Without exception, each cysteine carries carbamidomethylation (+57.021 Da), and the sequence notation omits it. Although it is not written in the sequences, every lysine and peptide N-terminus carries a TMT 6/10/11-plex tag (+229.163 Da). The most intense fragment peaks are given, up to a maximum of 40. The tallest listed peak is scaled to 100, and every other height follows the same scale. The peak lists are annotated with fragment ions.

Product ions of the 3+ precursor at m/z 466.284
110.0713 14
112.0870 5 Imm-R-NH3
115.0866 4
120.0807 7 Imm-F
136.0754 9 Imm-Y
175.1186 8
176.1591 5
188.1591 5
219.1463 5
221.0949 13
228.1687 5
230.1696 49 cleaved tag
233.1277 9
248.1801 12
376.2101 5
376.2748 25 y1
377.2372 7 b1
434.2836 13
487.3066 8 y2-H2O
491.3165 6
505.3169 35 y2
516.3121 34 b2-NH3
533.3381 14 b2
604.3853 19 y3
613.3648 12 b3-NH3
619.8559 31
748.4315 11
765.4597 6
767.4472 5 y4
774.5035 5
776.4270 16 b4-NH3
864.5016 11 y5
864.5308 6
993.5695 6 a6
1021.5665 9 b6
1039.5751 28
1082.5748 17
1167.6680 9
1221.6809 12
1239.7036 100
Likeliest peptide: FRPYVEK
Confidence: 0.99
Formula: C61[13C]8H107N13[15N]2O15; Monoisotopic mass: 1395.8280 Da; Cleavages seen: 6 of 6; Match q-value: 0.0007; Protein's organism: Nematostella vectensis; Stretches of unproven order: none

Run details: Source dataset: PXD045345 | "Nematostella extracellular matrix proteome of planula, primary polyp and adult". organism=Nematostella vectensis. Recorded for this sample: material: decellularized mesoglea (extracellular matrix). The protease used was trypsin. The data come from Q Exactive.